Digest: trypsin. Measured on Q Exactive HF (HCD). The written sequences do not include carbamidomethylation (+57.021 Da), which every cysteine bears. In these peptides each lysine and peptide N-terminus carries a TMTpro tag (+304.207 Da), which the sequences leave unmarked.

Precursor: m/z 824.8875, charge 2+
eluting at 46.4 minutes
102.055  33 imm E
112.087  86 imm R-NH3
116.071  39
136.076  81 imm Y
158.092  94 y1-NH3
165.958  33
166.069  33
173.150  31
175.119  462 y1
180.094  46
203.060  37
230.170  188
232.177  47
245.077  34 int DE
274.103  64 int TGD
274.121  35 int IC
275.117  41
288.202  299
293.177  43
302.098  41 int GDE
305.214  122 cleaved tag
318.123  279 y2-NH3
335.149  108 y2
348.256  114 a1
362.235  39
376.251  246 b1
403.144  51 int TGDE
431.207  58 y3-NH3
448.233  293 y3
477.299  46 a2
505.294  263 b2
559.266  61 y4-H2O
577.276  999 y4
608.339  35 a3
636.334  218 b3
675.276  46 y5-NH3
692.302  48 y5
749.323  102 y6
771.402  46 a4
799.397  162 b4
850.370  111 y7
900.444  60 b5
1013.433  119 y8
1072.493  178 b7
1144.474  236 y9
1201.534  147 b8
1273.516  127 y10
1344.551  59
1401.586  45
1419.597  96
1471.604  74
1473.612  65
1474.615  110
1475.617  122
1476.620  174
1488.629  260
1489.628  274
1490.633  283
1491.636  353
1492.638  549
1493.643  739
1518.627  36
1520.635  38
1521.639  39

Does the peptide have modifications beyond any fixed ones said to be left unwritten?
Negative.

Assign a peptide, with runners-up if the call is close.
AEMYTGDEICR [very strong, 99%]

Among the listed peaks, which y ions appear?
y1, y2, y3, y4, y5, y6, y7, y8, y9 and y10.

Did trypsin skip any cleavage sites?
Zero missed sites.

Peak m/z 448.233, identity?
The peak at m/z 448.233 is y3: the last 3 residues (ICR), charge 1+.